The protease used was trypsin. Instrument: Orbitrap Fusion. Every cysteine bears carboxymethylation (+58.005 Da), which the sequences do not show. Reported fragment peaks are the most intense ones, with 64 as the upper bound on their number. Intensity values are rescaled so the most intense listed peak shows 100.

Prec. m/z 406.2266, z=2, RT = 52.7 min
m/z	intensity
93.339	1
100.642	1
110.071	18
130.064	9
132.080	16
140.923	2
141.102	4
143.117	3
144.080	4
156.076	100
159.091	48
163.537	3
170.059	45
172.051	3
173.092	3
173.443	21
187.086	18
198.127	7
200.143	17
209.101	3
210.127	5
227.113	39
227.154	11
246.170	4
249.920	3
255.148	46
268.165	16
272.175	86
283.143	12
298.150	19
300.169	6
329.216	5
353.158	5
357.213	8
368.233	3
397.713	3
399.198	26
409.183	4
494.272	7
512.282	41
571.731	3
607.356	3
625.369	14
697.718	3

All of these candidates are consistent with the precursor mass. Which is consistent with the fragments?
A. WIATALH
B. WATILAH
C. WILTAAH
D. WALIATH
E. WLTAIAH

Candidate C.

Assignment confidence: almost certain
Labelled peaks:
immonium H	110.071
y_1	156.076
immonium W	159.091
int. TA	173.092
y_2-H2O	209.101
y_2	227.113
a_2	272.175
y_3	298.150
b_2	300.169
int. LTAA	357.213
precursor-NH3²⁺	397.713
y_4	399.198
y_5-H2O	494.272
y_5	512.282
y_6-H2O	607.356
y_6	625.369